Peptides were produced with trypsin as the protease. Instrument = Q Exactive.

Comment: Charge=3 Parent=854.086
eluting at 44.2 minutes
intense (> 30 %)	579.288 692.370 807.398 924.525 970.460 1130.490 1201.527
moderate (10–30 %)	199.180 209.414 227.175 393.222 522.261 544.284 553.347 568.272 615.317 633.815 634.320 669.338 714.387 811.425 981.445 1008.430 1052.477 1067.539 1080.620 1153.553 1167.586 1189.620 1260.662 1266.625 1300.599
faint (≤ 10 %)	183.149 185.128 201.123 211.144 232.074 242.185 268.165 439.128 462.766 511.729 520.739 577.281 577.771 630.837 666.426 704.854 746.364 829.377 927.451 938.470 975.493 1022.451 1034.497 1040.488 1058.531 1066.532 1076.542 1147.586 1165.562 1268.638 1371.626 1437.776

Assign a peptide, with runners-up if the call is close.
LLDTSTDKTTLAVAC(cam)YDLGEFAR
Match confidence: 0.90
Alternative assignments: n/a

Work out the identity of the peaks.
int(LA) 185.128; a2 199.180; b2 227.175; int(AC(cam)) 232.074; y3 393.222; int(C(cam)YD) 439.128; y4 522.261; y5 579.288; b12²⁺ 630.837; y6 692.370; b7 746.364; y7 807.398; y8 970.460; b9 975.493; b10-H2O 1058.531; b10 1076.542; y9 1130.490; b11 1189.620; y10 1201.527; b12 1260.662; y11 1300.599; y12 1371.626